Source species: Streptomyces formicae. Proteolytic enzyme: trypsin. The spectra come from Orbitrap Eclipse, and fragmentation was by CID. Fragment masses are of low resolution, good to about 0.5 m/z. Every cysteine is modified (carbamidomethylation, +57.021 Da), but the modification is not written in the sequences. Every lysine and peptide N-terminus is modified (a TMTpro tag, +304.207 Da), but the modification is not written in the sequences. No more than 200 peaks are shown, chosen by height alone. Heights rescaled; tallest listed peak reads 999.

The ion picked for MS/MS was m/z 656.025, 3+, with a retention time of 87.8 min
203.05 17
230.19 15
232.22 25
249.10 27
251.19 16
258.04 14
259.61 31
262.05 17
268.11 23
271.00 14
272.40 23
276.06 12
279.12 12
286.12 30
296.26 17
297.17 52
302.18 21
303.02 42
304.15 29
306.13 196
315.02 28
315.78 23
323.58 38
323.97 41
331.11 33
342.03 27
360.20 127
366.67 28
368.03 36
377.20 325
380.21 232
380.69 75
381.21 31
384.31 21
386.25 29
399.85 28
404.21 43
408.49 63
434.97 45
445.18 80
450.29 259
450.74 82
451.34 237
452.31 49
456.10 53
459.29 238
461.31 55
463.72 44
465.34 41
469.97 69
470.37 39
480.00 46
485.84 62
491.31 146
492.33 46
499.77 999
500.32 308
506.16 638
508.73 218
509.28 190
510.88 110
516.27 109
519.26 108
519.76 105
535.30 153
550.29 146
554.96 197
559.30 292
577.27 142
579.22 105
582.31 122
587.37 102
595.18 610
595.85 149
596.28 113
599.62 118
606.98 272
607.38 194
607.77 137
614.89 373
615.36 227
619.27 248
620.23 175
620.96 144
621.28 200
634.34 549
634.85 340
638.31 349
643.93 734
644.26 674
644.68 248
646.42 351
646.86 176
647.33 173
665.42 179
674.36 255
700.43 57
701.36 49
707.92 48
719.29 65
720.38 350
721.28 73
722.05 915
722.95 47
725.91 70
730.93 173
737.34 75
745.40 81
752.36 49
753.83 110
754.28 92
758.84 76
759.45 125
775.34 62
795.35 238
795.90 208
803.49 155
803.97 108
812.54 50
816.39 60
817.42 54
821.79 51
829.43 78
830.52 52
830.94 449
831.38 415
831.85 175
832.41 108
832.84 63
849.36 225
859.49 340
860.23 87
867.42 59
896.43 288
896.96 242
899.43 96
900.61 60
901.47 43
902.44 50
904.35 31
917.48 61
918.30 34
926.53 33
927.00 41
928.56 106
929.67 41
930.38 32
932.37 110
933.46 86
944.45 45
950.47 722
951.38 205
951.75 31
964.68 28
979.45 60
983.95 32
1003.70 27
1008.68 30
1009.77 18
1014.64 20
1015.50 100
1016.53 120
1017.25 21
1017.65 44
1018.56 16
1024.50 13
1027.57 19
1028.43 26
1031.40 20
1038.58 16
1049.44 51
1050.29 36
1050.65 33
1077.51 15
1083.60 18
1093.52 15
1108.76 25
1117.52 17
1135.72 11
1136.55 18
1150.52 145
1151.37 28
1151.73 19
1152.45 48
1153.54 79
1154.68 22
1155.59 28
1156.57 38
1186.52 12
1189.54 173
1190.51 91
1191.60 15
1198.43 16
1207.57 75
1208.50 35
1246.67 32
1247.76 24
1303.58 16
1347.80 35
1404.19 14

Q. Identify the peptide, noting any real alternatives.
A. VNQIGTVTETLEAMR (prob. 99%)

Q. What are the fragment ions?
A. [(306.13, "y2"), (360.20, "y3-NH3"), (377.20, "y3"), (404.21, "b1"), (499.77, "b7-H2O++"), (506.16, "y4"), (508.73, "b7++"), (550.29, "b8-H2O++"), (559.30, "b8++"), (614.89, "b9-H2O++"), (619.27, "y5"), (646.42, "b3"), (665.42, "b10-H2O++"), (674.36, "b10++"), (720.38, "y6"), (721.28, "y6 13C"), (722.05, "b11-H2O++"), (730.93, "b11++"), (759.45, "b4"), (795.35, "b12++"), (816.39, "b5"), (830.94, "b13++"), (849.36, "y7"), (896.43, "b14++"), (917.48, "b6"), (918.30, "b6 13C"), (950.47, "y8"), (951.38, "y8 13C"), (1016.53, "b7"), (1049.44, "y9"), (1050.29, "y9 13C"), (1150.52, "y10"), (1151.37, "y10 13C"), (1207.57, "y11"), (1208.50, "y11 13C"), (1246.67, "b9"), (1247.76, "b9 13C"), (1347.80, "b10")]